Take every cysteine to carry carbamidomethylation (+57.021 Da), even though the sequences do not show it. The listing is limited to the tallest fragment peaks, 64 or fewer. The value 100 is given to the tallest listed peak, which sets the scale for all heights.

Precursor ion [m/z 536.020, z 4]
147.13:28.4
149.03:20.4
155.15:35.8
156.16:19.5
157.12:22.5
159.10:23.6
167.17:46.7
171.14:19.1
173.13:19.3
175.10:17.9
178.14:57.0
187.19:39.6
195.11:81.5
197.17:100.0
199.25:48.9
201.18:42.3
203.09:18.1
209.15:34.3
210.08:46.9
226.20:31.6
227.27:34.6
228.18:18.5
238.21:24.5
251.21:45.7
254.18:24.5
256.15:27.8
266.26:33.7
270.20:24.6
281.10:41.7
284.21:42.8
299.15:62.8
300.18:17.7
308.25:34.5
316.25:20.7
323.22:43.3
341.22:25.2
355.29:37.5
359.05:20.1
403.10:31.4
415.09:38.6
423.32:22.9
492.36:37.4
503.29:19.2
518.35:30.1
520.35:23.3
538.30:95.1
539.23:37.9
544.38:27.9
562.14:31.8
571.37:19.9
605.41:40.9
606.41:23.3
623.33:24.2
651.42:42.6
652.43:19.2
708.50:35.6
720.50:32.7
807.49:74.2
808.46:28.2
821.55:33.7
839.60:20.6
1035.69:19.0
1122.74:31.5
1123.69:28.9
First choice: GHLDDLPGTLSDLSDLHAHK
Probability correct: 99%
Also possible: none
Mods: none; Elemental formula: C92H145N27O32; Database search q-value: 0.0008; Measured neutral mass: 2140.051 Da; Specificity: one end was not made by the enzyme; Order taken from the database: G1-H2, P7-L10, D12-L13
Annotated peaks:
| m/z | ion |
|---|---|
| 147.13 | y1 +K |
| 284.21 | y2 +H |
| 355.29 | y3 +A |
| 492.36 | y4 +H |
| 605.41 | y5 +L |
| 720.50 | y6 +D |
| 807.49 | y7 +S |
| 1035.69 | y9 +DL |
| 518.35 | y9(2+) |
| 1122.74 | y10 +S |
| 562.14 | y10(2+) |
| 195.11 | b2 +GH |
| 308.25 | b3 +L |
| 423.32 | b4 +D |
| 538.30 | b5 +D |
| 651.42 | b6 +L |
| 266.26 | y2-H2O |
| 520.35 | b5-H2O |
| 167.17 | a2 |
| 539.23 | b5 isotope |
| 652.43 | b6 isotope |
| 808.46 | y7 isotope |

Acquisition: Digestion of the proteins employed trypsin. The experiment used HCD for fragmentation. MS2 resolution: low (0.5 m/z tolerance).